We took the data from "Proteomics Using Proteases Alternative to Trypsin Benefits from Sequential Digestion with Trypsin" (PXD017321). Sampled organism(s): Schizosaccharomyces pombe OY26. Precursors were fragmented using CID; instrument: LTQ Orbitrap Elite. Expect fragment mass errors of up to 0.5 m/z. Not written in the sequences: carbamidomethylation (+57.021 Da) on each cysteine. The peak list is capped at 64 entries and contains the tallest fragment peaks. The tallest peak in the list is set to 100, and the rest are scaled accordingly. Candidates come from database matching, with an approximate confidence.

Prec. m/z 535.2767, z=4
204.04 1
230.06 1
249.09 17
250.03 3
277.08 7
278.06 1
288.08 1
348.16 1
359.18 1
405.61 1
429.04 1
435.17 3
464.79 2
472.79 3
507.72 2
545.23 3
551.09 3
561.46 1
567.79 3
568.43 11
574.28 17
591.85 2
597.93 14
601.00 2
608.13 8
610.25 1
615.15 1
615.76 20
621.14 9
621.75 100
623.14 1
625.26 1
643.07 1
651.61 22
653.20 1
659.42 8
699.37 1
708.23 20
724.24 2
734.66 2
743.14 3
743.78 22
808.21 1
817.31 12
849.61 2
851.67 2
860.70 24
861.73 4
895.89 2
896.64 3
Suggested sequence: YLAASFALSNGDRPHLMKF
Posterior probability: 0.99
Runners-up: none close
PTMs: none | Monoisotopic mass: 2137.0779 Da | Matched intensity: 72% | Bonds covered: 10 of 18 | From protein: Large ribosomal subunit protein eL6 (rpl6, P79071) | Taxon: Schizosaccharomyces pombe | Order taken from the database: G11-F19
Fragment annotation: {"249.09": "a2+", "545.23": "y14+++", "551.09": "y9++", "574.28": "y15+++", "597.93": "y16+++", "608.13": "y10++", "621.75": "y17+++", "651.61": "y11++", "659.42": "y18+++", "708.23": "y12++", "743.78": "y13++", "817.31": "y14++", "860.70": "y15++", "895.89": "y16++"}